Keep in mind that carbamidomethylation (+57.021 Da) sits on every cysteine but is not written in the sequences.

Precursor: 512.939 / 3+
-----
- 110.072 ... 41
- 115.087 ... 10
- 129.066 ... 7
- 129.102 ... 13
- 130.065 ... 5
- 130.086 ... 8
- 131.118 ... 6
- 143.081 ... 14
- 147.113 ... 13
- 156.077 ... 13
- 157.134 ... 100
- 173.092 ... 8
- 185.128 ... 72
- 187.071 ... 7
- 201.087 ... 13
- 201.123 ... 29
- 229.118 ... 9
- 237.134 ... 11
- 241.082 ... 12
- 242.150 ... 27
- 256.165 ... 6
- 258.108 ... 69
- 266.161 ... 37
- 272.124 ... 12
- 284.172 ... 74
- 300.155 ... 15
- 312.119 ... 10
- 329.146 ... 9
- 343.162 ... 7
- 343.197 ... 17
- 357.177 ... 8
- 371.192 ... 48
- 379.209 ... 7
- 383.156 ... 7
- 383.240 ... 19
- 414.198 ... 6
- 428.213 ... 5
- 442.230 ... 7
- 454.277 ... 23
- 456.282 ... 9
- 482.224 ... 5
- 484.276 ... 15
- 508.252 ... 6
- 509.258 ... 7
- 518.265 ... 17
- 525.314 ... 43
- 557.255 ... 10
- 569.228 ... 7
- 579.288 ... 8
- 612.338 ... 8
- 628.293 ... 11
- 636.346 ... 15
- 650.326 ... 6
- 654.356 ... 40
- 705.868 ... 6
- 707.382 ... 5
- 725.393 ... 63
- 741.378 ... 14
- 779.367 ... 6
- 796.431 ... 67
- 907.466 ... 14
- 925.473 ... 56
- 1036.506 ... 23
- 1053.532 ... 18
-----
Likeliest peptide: LAADIQEAAEAAVHK
Est. probability: 0.99
PTMs: none
Formula: C66H109N19O23
Explained intensity: 89%
Bonds covered: 13 of 14
Protein: GDH/6PGL endoplasmic bifunctional protein (h6pd, A0A8P4G5N0)
Organism: Dicentrarchus labrax
Order taken from the database: L1-A2
Annotated peaks: 110.072 = immonium H, 115.087 = int. AA-CO, 129.102 = y1-H2O, 130.086 = y1-NH3, 143.081 = int. AA, 147.113 = y1, 157.134 = a2, 173.092 = int. EA-CO, 185.128 = b2, 187.071 = int. AD, 201.087 = int. EA, 201.123 = int. DI-CO, 229.118 = int. DI, 237.134 = int. VH, 242.150 = int. IQ, 256.165 = b3, 258.108 = int. QE, 266.161 = y2-H2O, 272.124 = int. EAA, 284.172 = y2, 300.155 = int. ADI, 329.146 = int. QEA, 343.162 = int. AAEA, 343.197 = a4, 357.177 = int. DIQ, 371.192 = b4, 379.209 = int. AAVH, 383.240 = y3, 428.213 = int. ADIQ, 442.230 = int. IQEA, 454.277 = y4, 456.282 = a5, 484.276 = b5, 518.265 = y10-H2O++, 525.314 = y5, 612.338 = b6, 636.346 = y6-H2O, 654.356 = y6, 707.382 = y7-H2O, 725.393 = y7, 741.378 = b7, 796.431 = y8, 907.466 = y9-H2O, 925.473 = y9, 1036.506 = y10-NH3, 1053.532 = y10

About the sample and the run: Species: Dicentrarchus labrax. Conditions of this sample: material: liver; time: 85 days of feeding. Cleavage enzyme: trypsin. Instrument: Q Exactive.